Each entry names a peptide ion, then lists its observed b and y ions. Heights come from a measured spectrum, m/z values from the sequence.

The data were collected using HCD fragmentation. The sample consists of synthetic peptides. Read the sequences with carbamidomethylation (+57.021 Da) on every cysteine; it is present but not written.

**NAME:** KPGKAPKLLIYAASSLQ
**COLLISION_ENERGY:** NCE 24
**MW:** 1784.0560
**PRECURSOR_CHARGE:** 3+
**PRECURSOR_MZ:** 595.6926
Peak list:
147.076 / 1.00 = y1+
226.155 / 0.02 = b2+
260.160 / 0.13 = y2+
347.193 / 0.02 = y3+
434.225 / 0.01 = y4+
467.316 / 0.01 = b9++
523.858 / 0.04 = b10++
605.390 / 0.03 = b11++
640.908 / 0.06 = b12++
676.427 / 0.13 = b13++
719.943 / 0.17 = b14++
763.459 / 0.41 = b15++
820.001 / 0.70 = b16++
828.988 / 0.01 = y16++
1046.708 / 0.01 = b10+

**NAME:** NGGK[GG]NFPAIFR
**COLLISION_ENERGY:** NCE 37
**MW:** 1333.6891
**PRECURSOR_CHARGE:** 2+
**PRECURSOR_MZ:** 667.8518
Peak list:
172.072 / 0.06 = b2+
175.119 / 0.17 = y1+
229.093 / 0.04 = b3+
322.187 / 0.20 = y2+
435.271 / 0.08 = y3+
471.231 / 0.04 = b4+
506.309 / 0.09 = y4+
553.809 / 0.02 = y8++
603.361 / 1.00 = y5+
610.830 / 0.03 = y10++
750.430 / 0.39 = y6+
864.473 / 0.74 = y7+
1106.611 / 0.07 = y8+
1163.632 / 0.05 = y9+
1220.653 / 0.03 = y10+

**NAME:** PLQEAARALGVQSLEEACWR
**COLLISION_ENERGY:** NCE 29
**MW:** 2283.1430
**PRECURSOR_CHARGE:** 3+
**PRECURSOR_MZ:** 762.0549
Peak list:
175.119 / 0.15 = y1+
211.144 / 0.46 = b2+
339.203 / 0.31 = b3+
361.198 / 0.08 = y2+
419.233 / 0.12 = b8++
468.245 / 0.12 = b4+
504.285 / 0.19 = b10++
521.229 / 0.08 = y3+
553.819 / 0.08 = b11++
592.266 / 0.27 = y4+
617.849 / 0.27 = b12++
661.365 / 0.15 = b13++
721.309 / 0.23 = y5+
724.354 / 0.15 = y12++
766.421 / 0.08 = b7+
850.351 / 0.58 = y6+
873.441 / 0.23 = y15++
908.960 / 0.35 = y16++
950.542 / 0.08 = b9+
963.435 / 0.31 = y7+
973.481 / 0.50 = y17++
1007.563 / 0.27 = b10+
1037.510 / 1.00 = y18++
1050.467 / 0.46 = y8+
1094.052 / 0.27 = y19++
1106.632 / 0.15 = b11+
1178.526 / 0.12 = y9+

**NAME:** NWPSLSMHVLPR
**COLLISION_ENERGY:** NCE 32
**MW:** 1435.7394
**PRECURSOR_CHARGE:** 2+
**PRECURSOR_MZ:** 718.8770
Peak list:
175.119 / 0.09 = y1+
272.172 / 0.14 = y2+
301.130 / 0.13 = b2+
385.256 / 0.12 = y3+
398.182 / 0.04 = b3+
476.773 / 0.03 = y8++
484.324 / 0.07 = y4+
520.289 / 0.07 = y9++
568.816 / 0.53 = y10++
621.383 / 0.12 = y5+
661.856 / 0.04 = y11++
752.424 / 0.10 = y6+
839.456 / 0.25 = y7+
952.540 / 0.08 = y8+
1039.572 / 0.17 = y9+
1136.625 / 1.00 = y10+